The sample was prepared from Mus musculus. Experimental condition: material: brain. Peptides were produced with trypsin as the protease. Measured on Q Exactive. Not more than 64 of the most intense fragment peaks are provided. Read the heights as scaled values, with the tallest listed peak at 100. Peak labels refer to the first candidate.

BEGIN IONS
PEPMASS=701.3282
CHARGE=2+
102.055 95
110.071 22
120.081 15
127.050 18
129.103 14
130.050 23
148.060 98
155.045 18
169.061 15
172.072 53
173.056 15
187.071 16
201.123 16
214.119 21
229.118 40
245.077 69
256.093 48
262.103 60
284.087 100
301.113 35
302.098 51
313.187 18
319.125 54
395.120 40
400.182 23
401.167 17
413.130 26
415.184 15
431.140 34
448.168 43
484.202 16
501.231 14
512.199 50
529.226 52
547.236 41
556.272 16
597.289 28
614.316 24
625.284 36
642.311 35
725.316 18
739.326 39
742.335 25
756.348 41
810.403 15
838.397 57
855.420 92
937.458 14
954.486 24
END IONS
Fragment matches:
102.06,imm. E
130.05,y1-H2O
148.06,y1
169.06,int. GE-H2O
172.07,int. GN
187.07,int. GE
201.12,int. VE-CO
214.12,int. NV
229.12,int. VE
245.08,y2-NH3
262.10,y2
301.11,y3-H2O
302.10,y3-NH3
313.19,int. NVV
319.13,y3
400.18,int. VEGN
415.18,b4
431.14,y4-NH3
448.17,y4
501.23,a5
512.20,b5-NH3
529.23,b5
547.24,y5
614.32,a6
625.28,b6-NH3
642.31,b6
739.33,b7-NH3
742.34,y7-H2O
756.35,b7
838.40,b8-NH3
855.42,b8
937.46,b9-NH3
954.49,b9
What it could be:
#1 LGEDNINVVEGNE (99%)
Chemical formula: C57H92N16O25 | Theoretical neutral mass: 1400.6420 Da | Explained intensity: 76% | Cleavages seen: 9 of 12 | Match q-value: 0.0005 | Source protein: Serine protease 1 (PRSS1, P00760) | Position in protein: 73-85 | Protein's organism: Bos taurus | Neutral mass: 1400.642 Da | Termini: one end was not made by the enzyme